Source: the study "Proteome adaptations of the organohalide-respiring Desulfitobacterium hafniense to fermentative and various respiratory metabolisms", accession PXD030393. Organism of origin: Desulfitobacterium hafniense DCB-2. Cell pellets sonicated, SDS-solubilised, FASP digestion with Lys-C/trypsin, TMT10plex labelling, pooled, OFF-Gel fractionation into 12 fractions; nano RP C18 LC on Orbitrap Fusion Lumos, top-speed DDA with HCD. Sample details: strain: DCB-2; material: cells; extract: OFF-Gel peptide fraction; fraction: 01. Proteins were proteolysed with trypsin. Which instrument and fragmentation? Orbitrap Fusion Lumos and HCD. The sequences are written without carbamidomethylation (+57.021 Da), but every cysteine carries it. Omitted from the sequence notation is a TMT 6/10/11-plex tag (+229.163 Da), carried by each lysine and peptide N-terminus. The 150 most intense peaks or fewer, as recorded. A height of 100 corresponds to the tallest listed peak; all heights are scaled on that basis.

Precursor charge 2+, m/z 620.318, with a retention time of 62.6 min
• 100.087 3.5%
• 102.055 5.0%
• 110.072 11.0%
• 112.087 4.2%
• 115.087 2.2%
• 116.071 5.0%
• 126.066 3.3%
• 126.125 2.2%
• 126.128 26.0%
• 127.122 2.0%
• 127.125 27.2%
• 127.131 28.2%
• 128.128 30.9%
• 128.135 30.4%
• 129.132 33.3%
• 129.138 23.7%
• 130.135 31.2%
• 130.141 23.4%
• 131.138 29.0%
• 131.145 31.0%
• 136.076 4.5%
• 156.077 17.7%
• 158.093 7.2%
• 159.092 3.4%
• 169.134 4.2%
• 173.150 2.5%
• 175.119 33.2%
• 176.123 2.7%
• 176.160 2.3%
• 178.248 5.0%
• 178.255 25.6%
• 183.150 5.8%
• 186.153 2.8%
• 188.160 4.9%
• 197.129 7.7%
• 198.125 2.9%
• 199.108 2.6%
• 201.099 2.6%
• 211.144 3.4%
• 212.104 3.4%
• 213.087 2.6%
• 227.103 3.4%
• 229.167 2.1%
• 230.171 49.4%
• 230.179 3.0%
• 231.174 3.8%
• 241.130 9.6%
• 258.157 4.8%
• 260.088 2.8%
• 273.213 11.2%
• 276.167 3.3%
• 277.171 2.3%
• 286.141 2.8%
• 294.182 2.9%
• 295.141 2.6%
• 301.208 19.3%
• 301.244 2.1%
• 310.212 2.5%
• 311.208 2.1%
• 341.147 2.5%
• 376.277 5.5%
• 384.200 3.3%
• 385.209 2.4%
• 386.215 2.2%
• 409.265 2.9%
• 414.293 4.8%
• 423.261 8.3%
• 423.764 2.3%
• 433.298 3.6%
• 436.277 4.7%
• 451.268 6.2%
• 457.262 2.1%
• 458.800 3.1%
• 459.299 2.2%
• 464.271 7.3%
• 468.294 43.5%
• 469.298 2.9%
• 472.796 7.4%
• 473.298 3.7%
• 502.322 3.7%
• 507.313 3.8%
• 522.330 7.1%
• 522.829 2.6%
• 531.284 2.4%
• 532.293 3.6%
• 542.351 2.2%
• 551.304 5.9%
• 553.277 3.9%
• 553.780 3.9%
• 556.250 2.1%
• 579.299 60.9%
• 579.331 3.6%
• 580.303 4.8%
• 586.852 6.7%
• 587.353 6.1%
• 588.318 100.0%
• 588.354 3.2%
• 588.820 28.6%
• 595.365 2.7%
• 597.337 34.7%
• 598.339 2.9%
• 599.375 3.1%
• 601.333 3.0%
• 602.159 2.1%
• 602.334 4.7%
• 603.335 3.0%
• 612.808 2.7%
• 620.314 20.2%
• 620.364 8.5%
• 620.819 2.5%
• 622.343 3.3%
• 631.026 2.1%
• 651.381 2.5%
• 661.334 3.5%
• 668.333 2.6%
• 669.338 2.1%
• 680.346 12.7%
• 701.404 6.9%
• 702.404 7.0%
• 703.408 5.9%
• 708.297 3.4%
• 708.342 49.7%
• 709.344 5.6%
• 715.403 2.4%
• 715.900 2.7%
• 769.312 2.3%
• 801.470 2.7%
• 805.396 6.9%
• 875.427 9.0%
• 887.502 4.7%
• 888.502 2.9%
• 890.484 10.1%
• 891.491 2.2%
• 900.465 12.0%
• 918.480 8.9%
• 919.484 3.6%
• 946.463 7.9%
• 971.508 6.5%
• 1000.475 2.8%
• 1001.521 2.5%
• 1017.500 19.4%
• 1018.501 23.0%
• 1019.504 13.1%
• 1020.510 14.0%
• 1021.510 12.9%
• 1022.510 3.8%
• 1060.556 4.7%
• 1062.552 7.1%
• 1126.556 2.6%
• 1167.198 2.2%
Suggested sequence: AYDEPLM[Oxidation]R (high)
PTMs: oxidation on M7
Calculated mass: 1238.6168 Da
Share of listed intensity explained: 65%
Bond coverage: 7 of 7
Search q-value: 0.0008
Measured neutral mass: 1238.621 Da
Termini: one end was not made by the enzyme
Stretches of unproven order: none
Peak assignments:
- 175.119: y1+
- 532.293: y4+
- 661.334: y5+
- 301.208: b1+
- 464.271: b2+
- 579.299: b3+
- 708.342: b4+
- 805.396: b5+
- 918.480: b6+
- 158.093: y1-NH3+
- 258.157: y2-CH4SO+
- 468.294: y4-CH4SO+
- 597.337: y5-CH4SO+
- 875.427: y7-CH4SO+
- 900.465: b6-H2O+
- 1001.521: b7-CH4SO+
- 273.213: a1+
- 436.277: a2+
- 551.304: a3+
- 680.346: a4+
- 890.484: a6+
- 588.318: precursor-CH4SO++
- 620.314: precursor++
- 102.055: E immonium
- 112.087: R-NH3 immonium
- 136.076: Y immonium
- 230.171: cleaved tag
- 126.125: reporter ion
- 126.128: reporter ion
- 127.122: reporter ion
- 127.125: reporter ion
- 127.131: reporter ion
- 128.128: reporter ion
- 128.135: reporter ion
- 129.132: reporter ion
- 129.138: reporter ion
- 130.135: reporter ion
- 130.141: reporter ion
- 131.138: reporter ion
- 131.145: reporter ion
- 176.123: y1+ M+1
- 231.174: cleaved tag M+1
- 469.298: y4-CH4SO+ M+1
- 580.303: b3+ M+1
- 588.820: precursor-CH4SO++ M+1
- 598.339: y5-CH4SO+ M+1
- 620.819: precursor++ M+1
- 709.344: b4+ M+1
- 891.491: a6+ M+1
- 919.484: b6+ M+1